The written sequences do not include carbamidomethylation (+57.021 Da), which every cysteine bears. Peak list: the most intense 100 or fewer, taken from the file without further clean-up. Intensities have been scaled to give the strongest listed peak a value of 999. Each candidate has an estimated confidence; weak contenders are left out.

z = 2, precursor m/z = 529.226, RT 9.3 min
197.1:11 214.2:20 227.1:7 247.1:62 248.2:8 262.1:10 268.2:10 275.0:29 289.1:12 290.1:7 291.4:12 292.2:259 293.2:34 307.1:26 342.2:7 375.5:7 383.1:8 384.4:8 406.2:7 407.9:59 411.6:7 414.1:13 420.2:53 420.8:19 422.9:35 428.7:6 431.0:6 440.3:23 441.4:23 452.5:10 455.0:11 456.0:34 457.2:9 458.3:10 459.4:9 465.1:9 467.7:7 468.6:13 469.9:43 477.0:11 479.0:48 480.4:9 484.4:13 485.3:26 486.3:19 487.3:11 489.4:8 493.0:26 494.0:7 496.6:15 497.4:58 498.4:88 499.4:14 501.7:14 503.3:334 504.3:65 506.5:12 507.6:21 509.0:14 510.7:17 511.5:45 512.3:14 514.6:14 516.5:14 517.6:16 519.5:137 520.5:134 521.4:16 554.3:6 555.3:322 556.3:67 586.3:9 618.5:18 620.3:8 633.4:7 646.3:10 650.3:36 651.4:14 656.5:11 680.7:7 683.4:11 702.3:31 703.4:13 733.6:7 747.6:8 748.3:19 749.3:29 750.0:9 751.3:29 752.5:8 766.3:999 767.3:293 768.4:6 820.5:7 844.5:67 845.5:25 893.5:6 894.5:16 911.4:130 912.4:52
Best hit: YKPNM[+15.9949]TCQ
Conf.: very high
Elemental formula: C43H68N12O15S2
Calculated monoisotopic mass: 1056.4369 Da
Explained intensity: 61%
Bonds covered: 5 of 7
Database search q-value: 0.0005
Protein: Transition state regulatory protein AbrB (abrB, P08874)
Location: 50-57
Taxon: Bacillus subtilis
Measured neutral mass: 1056.437 Da
Stretches of unproven order: Y1-K2, P3-N4
Fragment annotation: 292.2 [b2], 307.1 [y2], 485.3 [b4-H2O], 503.3 [b4], 504.3 [b4+i], 555.3 [y4], 556.3 [y4+i], 650.3 [b5], 651.4 [b5+i], 749.3 [y6-NH3], 751.3 [b6], 752.5 [b6+i], 766.3 [y6], 767.3 [y6+i], 911.4 [b7], 912.4 [b7+i]

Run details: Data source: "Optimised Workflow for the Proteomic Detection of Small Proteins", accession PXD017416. The material is from Bacillus subtilis subsp. subtilis str. 168. Experimental condition: strain: 168 trp+; material: cells (intracellular proteins); extract: Lys-C digest; method: LTQ Orbitrap Elite, CID. Which fragmentation method? CID. Fragment m/z values are accurate only to about 0.5.